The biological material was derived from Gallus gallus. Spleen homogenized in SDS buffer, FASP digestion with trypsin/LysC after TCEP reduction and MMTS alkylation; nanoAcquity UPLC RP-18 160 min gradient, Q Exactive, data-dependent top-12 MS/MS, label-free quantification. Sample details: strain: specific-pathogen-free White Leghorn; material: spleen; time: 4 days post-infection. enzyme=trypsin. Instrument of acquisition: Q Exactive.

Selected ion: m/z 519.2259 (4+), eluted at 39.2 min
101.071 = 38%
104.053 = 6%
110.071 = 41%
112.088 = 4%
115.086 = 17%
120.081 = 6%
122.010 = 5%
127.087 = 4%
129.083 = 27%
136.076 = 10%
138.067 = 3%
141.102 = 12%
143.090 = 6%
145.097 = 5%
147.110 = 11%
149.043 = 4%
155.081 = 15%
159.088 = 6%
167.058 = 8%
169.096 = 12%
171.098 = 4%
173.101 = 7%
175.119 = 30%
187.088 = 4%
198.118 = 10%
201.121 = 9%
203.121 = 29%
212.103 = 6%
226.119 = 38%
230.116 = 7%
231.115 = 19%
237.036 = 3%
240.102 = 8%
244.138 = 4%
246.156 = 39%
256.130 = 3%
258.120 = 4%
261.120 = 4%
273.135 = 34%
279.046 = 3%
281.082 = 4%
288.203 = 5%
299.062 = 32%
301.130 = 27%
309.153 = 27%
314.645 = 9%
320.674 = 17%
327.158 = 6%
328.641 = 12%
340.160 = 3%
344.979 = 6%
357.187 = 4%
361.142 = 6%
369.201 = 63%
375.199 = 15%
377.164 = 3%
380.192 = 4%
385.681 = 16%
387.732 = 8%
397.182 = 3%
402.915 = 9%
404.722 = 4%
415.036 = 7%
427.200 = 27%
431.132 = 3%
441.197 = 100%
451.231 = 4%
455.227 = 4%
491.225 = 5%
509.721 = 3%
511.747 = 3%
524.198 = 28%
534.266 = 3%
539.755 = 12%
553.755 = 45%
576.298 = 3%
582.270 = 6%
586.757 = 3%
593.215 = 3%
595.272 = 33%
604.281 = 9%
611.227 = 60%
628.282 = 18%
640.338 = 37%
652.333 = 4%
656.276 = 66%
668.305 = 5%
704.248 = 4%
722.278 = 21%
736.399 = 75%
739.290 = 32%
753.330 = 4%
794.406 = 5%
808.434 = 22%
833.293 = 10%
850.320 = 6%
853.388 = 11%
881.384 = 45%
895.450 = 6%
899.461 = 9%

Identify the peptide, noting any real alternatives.
* RVNC(+45.99)HPQPGATQQSC(+45.99)EAR, 0.99

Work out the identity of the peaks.
101.071 (Imm-Q), 110.071 (Imm-H), 112.088 (Imm-R-NH3), 120.081 (b2-NH3++), 175.119 (y1+), 226.119 (int PGA), 246.156 (y2+), 328.641 (b5++), 357.187 (y3-H2O+), 361.142 (y6-H2O++), 375.199 (y3+), 377.164 (b6++), 380.192 (int PQPG), 441.197 (b7++), 451.231 (int PQPGA), 455.227 (int PGATQ), 509.721 (b9-NH3++), 524.198 (y4+), 553.755 (b10++), 593.215 (y5-H2O+), 595.272 (b11-H2O++), 604.281 (b11++), 611.227 (y5+), 628.282 (a5+), 656.276 (b5+), 668.305 (b12++), 739.290 (y6+), 753.330 (b6+), 850.320 (y7-NH3+), 853.388 (a7+), 881.384 (b7+)

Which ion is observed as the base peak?
m/z 441.197 represents b7++, namely the first 7 residues (RVNCHPQ), charge 2+.

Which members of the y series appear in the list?
y1, y2, y3, y4, y5 and y6.